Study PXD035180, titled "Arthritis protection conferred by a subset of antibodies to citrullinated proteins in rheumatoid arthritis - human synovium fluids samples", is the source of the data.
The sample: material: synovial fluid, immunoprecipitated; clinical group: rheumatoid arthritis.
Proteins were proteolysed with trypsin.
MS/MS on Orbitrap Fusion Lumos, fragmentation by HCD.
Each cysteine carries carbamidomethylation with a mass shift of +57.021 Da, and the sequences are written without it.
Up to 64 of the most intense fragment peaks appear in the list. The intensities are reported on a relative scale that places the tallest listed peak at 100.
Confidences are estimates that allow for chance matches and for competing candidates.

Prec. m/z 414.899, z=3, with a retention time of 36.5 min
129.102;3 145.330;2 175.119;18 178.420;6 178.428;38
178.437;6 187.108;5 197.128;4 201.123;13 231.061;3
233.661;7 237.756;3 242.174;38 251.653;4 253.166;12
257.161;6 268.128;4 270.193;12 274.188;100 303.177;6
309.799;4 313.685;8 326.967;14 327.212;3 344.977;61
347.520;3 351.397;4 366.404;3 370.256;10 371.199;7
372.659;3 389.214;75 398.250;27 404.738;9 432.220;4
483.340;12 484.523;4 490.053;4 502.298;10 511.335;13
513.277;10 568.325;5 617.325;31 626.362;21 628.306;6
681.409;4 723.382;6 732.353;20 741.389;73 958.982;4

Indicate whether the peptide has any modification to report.
No modifications to list.

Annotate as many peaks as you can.
274.188 → y2
389.214 → y3
741.389 → b6
617.325 → y5
398.250 → b3
626.362 → b5
732.353 → y6
175.119 → y1
511.335 → b4
270.193 → b2
483.340 → a4
253.166 → b2-NH3
502.298 → y4
370.256 → a3
513.277 → int(RQID)
313.685 → b5++
371.199 → b6++
723.382 → b6-H2O
257.161 → y2-NH3
251.653 → y4++
231.061 → int(DD)

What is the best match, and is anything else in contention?
IRQIDDIDVR
Probability correct: 99%

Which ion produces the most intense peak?
m/z 274.188, ion y2, the last 2 residues (VR), charge 1+.

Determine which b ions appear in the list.
b2, b3, b4, b5 and b6.

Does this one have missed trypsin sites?
1 missed: after R2.